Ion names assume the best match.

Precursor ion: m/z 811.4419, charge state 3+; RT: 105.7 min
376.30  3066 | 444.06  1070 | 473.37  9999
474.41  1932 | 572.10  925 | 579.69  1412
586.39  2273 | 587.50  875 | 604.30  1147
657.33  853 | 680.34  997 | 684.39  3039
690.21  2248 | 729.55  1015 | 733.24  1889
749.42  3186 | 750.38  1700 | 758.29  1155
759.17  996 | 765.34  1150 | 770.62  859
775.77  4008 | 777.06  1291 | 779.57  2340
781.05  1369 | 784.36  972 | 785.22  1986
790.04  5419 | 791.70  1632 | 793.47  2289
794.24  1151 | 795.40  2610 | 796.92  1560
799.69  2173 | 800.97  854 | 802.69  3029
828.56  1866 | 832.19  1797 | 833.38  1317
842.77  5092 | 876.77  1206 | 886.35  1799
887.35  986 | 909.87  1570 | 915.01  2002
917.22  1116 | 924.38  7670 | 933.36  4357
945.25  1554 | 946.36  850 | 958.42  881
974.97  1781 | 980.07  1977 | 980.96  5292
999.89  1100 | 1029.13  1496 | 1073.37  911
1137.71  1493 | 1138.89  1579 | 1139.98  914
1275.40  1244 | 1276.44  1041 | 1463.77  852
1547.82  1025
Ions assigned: y1 +K[+229.1629] 376.30; y2 +P 473.37; y3 +I 586.39; y4 +Y 749.42; y5 +H 886.35; y10++ 680.34; y12++ +LQ 800.97; b4 604.30; b5 +E 733.24; b6 +V 832.19; b8 +LQ 1073.37; b10 +SD 1275.40; b14++ 842.77; b15++ +Y 924.38; b16++ +I 980.96; b17++ +P 1029.13; b12-H2O++ 729.55; y14++ or b15-H2O++ 915.01; y2 isotope 474.41; y3 isotope 587.50; y4 isotope 750.38; y5 isotope 887.35; b10 isotope 1276.44
Possible identities:
- [+229.1629]-ATSDEVLQSDLSAHYIPK[+229.1629] [99%]
Modifications: a TMT 6/10/11-plex tag on the N-terminus and a TMT 6/10/11-plex tag on K18
Formula: C102[13C]8H176N24[15N]2O35
Monoisotopic mass: 2431.3000 Da
Precursor error: +1.6 ppm
Intensity explained: 45%
Backbone bonds with an ion: 10 of 17
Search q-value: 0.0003
Protein match: Protein phosphatase 1E (PPM1E, Q8WY54)
Species: Homo sapiens
Precursor neutral mass: 2431.304 Da
Order not fixed by the main ion series: A1-D4, L7-Q8, S9-D10, L11-A13

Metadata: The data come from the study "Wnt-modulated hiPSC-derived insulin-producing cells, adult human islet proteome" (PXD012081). Organism(s): Homo sapiens. enzyme=trypsin. Tandem mass spectra were obtained on Orbitrap Fusion by means of CID fragmentation. Fragments were measured at unit resolution, so match them within 0.5 m/z.